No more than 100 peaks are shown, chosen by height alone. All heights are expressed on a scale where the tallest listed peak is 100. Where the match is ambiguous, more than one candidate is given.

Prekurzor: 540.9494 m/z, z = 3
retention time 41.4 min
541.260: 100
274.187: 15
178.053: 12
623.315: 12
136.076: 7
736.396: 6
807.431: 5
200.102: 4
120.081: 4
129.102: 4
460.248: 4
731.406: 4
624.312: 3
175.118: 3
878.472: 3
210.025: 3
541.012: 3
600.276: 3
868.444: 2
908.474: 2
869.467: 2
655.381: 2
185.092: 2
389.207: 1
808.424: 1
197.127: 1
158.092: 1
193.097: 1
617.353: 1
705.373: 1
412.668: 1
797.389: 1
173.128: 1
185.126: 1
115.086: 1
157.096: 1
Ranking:
1. AQQSGQLTAIYADVR	0.99
PTMs: none | Molecular formula: C69H113N21O24 | Theoretical neutral mass: 1619.8267 Da | Mass error: -0.2 ppm | Cleavages seen: 10 of 14 | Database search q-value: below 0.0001 | Source protein: Trigger factor (tig, A0A9R0UC52) | Position in protein: 395-409 | Measured neutral mass: 1619.826 Da | Residues the ladder does not order: A1-Q2, Q3-Q6
Peak labels: 175.118 (y1) | 274.187 (y2) | 389.207 (y3) | 460.248 (y4) | 623.315 (y5) | 736.396 (y6) | 807.431 (y7) | 908.474 (y8) | 200.102 (b2) | 600.276 (b6) | 158.092 (y1-NH3) | 797.389 (b8-NH3) | 185.126 (internal AI) | 136.076 (imm. Y)

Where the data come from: The sample was taken from Amycolatopsis mediterranei S699. The proteins were cleaved with trypsin. Data acquired on Q Exactive.